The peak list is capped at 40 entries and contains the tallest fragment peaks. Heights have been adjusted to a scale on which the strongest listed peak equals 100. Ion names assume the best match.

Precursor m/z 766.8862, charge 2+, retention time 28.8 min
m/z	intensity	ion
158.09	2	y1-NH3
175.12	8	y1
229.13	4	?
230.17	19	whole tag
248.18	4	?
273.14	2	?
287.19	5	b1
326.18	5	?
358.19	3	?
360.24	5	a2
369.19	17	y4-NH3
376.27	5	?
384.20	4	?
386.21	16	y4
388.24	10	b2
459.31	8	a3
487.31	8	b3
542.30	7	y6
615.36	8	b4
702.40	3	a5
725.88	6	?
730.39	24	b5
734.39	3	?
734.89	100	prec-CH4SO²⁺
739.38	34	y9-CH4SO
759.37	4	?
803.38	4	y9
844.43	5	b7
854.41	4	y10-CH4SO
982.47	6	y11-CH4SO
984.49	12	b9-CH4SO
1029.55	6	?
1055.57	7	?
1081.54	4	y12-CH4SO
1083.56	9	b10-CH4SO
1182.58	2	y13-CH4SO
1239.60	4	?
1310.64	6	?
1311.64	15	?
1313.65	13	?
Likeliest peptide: [+229.1629]-GTVQDGGM[+15.9949]GVPGGR
Chance of being right: 0.99
PTMs: a TMT 6/10/11-plex tag on the N-terminus and oxidation on M8
Elemental formula: C59[13C]4H106N19[15N]O22S
Precursor error: -2.4 ppm
Share of listed intensity explained: 78%
Bond coverage: 9 of 13
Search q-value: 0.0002
Order taken from the database: G9-V10, P11-G13

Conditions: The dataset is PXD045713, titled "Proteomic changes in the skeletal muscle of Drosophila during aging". This sample is of Drosophila melanogaster origin. Recorded for this sample: run type: fraction series; strain: w1118; material: thorax (skeletal muscle), male; mixed conditions: age 1 week and 8 weeks; fraction: 2. Digestion protease: trypsin. MS2 spectra: HCD, acquired on Orbitrap Fusion.